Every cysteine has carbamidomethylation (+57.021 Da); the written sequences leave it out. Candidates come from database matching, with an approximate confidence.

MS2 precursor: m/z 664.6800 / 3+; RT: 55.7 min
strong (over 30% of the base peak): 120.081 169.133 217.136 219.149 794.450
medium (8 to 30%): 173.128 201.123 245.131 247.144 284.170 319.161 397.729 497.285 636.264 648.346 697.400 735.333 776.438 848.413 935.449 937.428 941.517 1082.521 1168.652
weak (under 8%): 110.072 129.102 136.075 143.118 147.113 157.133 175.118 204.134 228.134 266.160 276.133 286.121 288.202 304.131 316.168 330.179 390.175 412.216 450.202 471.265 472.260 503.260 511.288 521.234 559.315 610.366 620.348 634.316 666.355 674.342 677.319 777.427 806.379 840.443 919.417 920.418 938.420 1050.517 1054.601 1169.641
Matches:
1) LMATMFQNLFPSINVHK picked at isotope +1 - fairly confident
PTMs: none
Chemical formula: C91H143N23O23S2
Intensity explained: 63%
From protein: Suppressor of SWI4 1 homolog (PPAN, Q9NQ55)
Protein positions: 155-171
Protein's organism: Homo sapiens
Order not shown by the fragments: L1-M2, T4-Q7, N14-V15
Ions assigned:
794.450  y7
120.081  F immonium
217.136  a2
941.517  y8
245.131  b2
173.128  int(SI-CO)
648.346  int(PSINVH)
697.400  y6
397.729  y7 2+
937.428  b8
284.170  y2
201.123  int(SI)
1168.652  y10
776.438  y7-H2O
497.285  y4
276.133  int(FQ)
129.102  y1-H2O
511.288  int(PSINV)
1050.517  b9
147.113  y1
777.427  y7-NH3
1054.601  y9
286.121  int(MAT-H2O)
316.168  b3
304.131  int(MAT)
266.160  y2-H2O
677.319  b6-H2O
920.418  b8-H2O M+1
503.260  int(FQNL)
390.175  int(FQN)
228.134  int(NL)
919.417  b8-H2O
110.072  H immonium
471.265  y8 2+
412.216  int(PSIN)
610.366  y5

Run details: Sample organism: Homo sapiens. The proteins had been digested by trypsin. Method used for fragmentation: HCD.